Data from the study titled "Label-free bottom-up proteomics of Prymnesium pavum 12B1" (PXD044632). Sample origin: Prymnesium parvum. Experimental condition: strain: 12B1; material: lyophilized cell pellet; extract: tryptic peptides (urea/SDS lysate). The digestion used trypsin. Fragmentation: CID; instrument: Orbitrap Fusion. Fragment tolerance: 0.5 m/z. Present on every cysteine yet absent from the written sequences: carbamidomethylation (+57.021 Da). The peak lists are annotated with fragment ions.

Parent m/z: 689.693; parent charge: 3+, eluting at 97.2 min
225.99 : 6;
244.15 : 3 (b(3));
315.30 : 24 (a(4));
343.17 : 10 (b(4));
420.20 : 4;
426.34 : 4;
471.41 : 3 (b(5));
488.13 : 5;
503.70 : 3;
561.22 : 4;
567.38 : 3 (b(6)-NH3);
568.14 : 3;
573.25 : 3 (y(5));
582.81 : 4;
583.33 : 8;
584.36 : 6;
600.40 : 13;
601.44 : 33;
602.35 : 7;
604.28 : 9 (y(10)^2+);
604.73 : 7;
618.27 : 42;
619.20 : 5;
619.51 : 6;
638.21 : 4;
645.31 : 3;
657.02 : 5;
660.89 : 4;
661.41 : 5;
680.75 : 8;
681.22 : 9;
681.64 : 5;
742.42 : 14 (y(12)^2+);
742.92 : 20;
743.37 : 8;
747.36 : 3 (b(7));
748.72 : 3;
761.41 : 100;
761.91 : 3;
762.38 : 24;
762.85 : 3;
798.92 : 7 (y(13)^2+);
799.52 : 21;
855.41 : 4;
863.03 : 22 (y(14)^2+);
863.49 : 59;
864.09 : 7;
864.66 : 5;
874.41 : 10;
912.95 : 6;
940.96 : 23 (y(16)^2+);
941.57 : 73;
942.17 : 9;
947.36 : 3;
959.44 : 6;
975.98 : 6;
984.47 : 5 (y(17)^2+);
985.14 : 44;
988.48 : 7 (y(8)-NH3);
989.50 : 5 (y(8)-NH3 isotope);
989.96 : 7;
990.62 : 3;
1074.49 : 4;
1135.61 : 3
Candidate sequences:
1. VSGVQLYLSDFERPVTEK [90%]
Theoretical neutral mass: 2066.0684 Da; Share of listed intensity explained: 18%; Bonds covered: 9 of 17; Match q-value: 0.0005; Order not shown by the fragments: S9-R13, P14-K18